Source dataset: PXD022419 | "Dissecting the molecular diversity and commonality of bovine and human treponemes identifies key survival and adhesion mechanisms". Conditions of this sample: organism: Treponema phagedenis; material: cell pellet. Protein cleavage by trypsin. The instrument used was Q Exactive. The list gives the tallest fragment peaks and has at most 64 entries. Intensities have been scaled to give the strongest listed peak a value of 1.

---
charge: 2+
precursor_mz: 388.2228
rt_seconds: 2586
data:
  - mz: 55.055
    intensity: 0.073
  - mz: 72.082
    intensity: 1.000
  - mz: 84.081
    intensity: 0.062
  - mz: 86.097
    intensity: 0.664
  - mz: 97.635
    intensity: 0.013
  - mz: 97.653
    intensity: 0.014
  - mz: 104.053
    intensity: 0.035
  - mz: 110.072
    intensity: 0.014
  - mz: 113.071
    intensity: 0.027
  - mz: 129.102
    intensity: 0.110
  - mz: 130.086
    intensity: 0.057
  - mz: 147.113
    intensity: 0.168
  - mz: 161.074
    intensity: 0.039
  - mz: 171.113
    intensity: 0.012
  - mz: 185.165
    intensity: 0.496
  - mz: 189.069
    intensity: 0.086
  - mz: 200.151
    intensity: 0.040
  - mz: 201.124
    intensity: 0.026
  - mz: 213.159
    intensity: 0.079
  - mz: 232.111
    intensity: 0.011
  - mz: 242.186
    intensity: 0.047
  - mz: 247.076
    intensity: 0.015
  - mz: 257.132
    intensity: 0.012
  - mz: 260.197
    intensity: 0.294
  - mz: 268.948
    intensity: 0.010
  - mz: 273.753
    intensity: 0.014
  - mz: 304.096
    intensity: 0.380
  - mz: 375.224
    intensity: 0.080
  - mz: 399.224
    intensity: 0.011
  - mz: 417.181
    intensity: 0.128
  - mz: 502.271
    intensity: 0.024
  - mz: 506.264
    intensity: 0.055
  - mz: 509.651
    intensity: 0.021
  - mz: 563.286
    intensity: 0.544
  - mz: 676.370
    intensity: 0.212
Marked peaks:
y1+ 147.113
y2+ 260.197
y3+ 375.224
y4+ 506.264
y5+ 563.286
y6+ 676.370
b2+ 213.159
y1-H2O+ 129.102
y1-NH3+ 130.086
a2+ 185.165
a3+ 242.186
internal GM-CO 161.074
internal LG 171.113
internal GM 189.069
internal MD 247.076
internal GMD 304.096
internal LGMD 417.181
Imm-V 72.082
Imm-K-NH3 84.081
Imm-L/I 86.097
Imm-M 104.053
Leading candidate: VLGMDLK - 0.99
Calculated monoisotopic mass: 774.4310 Da; Backbone bonds with an ion: 6 of 6; Protein match: Glutamate dehydrogenase (gluD, A0A0B7GUB4); Residues: 205-211; Neutral mass: 774.431 Da; Residues the ladder does not order: none